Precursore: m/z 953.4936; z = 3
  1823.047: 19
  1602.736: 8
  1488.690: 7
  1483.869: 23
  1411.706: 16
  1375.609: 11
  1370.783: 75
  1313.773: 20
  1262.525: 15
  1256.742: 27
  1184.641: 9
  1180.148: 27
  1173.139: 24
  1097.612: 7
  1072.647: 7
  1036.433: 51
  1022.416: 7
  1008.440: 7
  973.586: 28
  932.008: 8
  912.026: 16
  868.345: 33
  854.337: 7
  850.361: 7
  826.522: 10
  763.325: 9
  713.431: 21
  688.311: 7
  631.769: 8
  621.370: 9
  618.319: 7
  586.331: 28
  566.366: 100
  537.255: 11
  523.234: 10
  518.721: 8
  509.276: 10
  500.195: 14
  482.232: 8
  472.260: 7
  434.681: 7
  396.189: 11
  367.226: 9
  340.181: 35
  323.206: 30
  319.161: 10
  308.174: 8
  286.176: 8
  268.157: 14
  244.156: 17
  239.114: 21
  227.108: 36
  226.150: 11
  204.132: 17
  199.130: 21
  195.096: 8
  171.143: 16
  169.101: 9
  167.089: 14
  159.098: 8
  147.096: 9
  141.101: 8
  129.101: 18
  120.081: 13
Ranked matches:
* THTC[Carbamidomethyl]PPC[Propionamide]PAPELLGGPSVFLFPPKPK (0.70)
* anything else (0.30)
Neutral mass: 2857.459 Da
Peak annotations: imm F = 120.08, y_1-H2O = 129.10, b_2 = 239.11, internal PPK = 323.21, b_4 = 500.20, b_9++ = 518.72, y_5 = 566.37, b_11++ = 631.77, b_12++ = 688.31, y_6 = 713.43, y_7 = 826.52, b_7 = 868.35, y_17++ = 912.03, y_8 = 973.59, a_9 = 1008.44, b_9 = 1036.43, y_9 = 1072.65, y_22++ = 1180.15, y_11 = 1256.74, b_11 = 1262.53, y_12 = 1313.77, y_13 = 1370.78, b_12 = 1375.61, y_14 = 1483.87, b_13 = 1488.69, b_15 = 1602.74, y_17 = 1823.05

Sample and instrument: Origin (species): Homo sapiens. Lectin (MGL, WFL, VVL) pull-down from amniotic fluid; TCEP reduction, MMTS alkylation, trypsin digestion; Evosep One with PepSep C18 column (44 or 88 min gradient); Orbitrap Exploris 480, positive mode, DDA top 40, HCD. The peptides come from proteins digested with trypsin. Recorded on Orbitrap Exploris 480.